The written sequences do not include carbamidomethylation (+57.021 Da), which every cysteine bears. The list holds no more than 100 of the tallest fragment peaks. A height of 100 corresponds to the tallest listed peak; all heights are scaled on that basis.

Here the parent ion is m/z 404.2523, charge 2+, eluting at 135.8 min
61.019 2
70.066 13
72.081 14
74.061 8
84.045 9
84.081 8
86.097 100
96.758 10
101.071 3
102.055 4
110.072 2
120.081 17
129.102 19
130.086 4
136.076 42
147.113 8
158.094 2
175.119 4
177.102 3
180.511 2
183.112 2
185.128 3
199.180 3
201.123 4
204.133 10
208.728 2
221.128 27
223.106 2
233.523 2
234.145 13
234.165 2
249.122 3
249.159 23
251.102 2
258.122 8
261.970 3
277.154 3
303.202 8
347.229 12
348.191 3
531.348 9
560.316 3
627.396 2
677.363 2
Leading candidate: LYAILSK - fairly high
Modifications: none | Elemental formula: C39H66N8O10 | Calculated mass: 806.4902 Da | Explained intensity: 60% | Cleavages seen: 5 of 6 | Protein: Myosin motor domain-containing protein (TRIADDRAFT_20764, B3RQ46) | Location: 756-762
Annotated peaks: 86.097 L/I immonium, 136.076 Y immonium, 249.159 a2+, 129.102 y1-H2O+, 234.145 y2+, 347.229 y3+, 531.348 y5+, 84.081 K-NH3 immonium, 147.113 y1+, 201.123 internal-LS, 130.086 y1-NH3+, 277.154 b2+, 348.191 b3+, 185.128 internal-AI, 183.112 internal-LS-H2O

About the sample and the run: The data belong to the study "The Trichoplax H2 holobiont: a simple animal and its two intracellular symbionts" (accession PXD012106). Sample from Trichoplax sp. H2. Experimental condition: material: whole animals. Digestion protease: trypsin. Acquisition: HCD on Q Exactive.